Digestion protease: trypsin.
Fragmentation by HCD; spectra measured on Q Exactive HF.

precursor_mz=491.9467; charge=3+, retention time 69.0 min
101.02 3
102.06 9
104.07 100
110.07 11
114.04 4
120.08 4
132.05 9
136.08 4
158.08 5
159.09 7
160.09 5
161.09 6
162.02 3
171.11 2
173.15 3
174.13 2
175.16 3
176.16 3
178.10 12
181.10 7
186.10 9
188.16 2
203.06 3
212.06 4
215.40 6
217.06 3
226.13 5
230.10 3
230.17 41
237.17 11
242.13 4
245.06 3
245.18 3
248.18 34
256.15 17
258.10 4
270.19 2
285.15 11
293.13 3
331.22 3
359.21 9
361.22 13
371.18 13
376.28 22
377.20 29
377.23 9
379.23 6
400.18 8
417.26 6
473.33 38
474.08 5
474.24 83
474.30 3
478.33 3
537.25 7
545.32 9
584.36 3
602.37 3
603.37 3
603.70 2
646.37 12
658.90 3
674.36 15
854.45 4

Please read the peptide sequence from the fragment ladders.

At charge 3+, a precursor m/z of 491.9467 gives a neutral mass of 1472.818 Da.

y series, read from the C-terminus, starting from water plus a proton (19.018):
y1 376.28: +357.26 = K(+229.16)
y2 473.33: +97.05 = P
y3 602.37: +129.04 = E
From the final y ion to the full peptide (MH+): 871.46 = an open gap

b-ion ladder, read starting at the N-terminus, from a single proton (1.007):
b2 270.19: +269.18 = a mass that would fit L/I + R
b3 417.26: +147.07 = F
b4 545.32: +128.06 = Q
b5 674.36: +129.04 = E

Joining the ladders at b 674.36 and y 602.37: 198.10 = a mass that would fit P + T

Result: [269.18 Da]FQE[198.10 Da]EPK[TMT6plex], incomplete where a mass is shown.

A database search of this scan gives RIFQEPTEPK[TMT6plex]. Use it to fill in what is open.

269.18 = RI (calculated 269.185)
198.10 = PT (calculated 198.100)
Calculated mass 1472.819 Da; observed 1472.818 Da.

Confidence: confident, 99%
Matched peaks: 376.28 is y1+, 473.33 is y2+, 237.17 is y2++, 602.37 is y3+, 270.19 is b2+, 417.26 is b3+, 545.32 is b4+, 674.36 is b5+, 584.36 is y3-H2O+, 377.20 is b6-H2O++, 854.45 is b7-H2O+, 646.37 is a5+, 102.06 is imm E, 120.08 is imm F, 230.17 is cleaved tag